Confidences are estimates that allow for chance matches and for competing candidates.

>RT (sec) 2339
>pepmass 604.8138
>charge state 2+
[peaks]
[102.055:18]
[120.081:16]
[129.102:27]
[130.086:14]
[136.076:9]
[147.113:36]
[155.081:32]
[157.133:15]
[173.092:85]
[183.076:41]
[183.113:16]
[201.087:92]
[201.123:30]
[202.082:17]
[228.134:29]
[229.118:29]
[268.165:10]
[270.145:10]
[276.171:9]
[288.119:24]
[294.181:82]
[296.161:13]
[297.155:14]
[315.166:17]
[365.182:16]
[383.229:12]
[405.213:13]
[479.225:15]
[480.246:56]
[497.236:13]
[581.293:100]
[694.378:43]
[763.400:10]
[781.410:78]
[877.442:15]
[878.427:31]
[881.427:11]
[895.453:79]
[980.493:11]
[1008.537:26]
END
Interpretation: EALNSLTGEFK (very strong)
Precursor error: +3.8 ppm
Share of listed intensity explained: 86%
Backbone bonds with an ion: 8 of 10
Residues whose order the peaks leave open: E1-A2, G8-E9
Peak labels: 147.113 y1 | 294.181 y2 | 480.246 y4 | 581.293 y5 | 694.378 y6 | 781.410 y7 | 895.453 y8 | 1008.537 y9 | 201.087 b2 | 129.102 y1-H2O | 130.086 y1-NH3 | 276.171 y2-H2O | 405.213 y3-H2O | 763.400 y7-H2O | 877.442 y8-H2O | 878.427 y8-NH3 | 183.076 b2-H2O | 296.161 b3-H2O | 497.236 b5-H2O | 102.055 a1 | 173.092 a2 | 183.113 int(SL-H2O) | 201.123 int(SL) | 202.082 int(NS) | 228.134 int(LN) | 288.119 int(TGE) | 297.155 int(LNS-H2O) | 315.166 int(LNS) | 120.081 imm(F)

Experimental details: Organism: Homo sapiens. Experimental condition: clinical group: histologically normal; time: adult; material: heart; extract: SDS-PAGE gel protein fractionation; method: gel fractionation, LTQ Orbitrap Velos; fraction: 18. Note that fragmentation was by HCD.